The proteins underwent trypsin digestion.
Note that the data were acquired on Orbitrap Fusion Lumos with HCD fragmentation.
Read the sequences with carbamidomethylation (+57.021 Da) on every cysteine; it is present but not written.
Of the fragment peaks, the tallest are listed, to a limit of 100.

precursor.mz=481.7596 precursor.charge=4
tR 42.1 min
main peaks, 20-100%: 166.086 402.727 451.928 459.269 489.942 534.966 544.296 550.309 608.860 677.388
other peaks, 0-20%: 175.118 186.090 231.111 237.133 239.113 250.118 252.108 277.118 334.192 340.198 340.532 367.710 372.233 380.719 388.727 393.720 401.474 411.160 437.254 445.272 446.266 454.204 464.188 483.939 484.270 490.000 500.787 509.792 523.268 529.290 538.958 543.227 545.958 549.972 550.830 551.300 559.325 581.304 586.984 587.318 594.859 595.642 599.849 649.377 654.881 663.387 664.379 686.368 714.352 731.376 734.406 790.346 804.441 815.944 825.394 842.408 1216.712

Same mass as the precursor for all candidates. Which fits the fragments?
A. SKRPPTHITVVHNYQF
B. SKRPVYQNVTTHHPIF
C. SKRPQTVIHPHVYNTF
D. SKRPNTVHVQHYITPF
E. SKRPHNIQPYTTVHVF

A (SKRPPTHITVVHNYQF). Matched b and y ions: 18 for A, 4 for B, 3 for C, 4 for D and 3 for E.

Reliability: 0.99
Identified fragments: 166.086: y1, 372.233: b3, 334.192: b6^2, 804.441: b7, 402.727: b7^2, 459.269: b8^2, 509.792: b9^2, 340.198: b9^3, 559.325: b10^2, 1216.712: b11, 608.860: b11^2, 677.388: b12^2, 451.928: b12^3, 734.406: b13^2, 489.942: b13^3, 815.944: b14^2, 544.296: b14^3, 586.984: b15^3, 277.118: y2-NH3, 790.346: y6-NH3, 649.377: b6-H2O, 393.720: b7-H2O^2, 500.787: b9-H2O^2, 599.849: b11-H2O^2, 237.133: int(VH), 239.113: int(TH), 252.108: int(HN), 543.227: int(HNYQ), 340.532: b9^3 iso1, 587.318: b15^3 iso1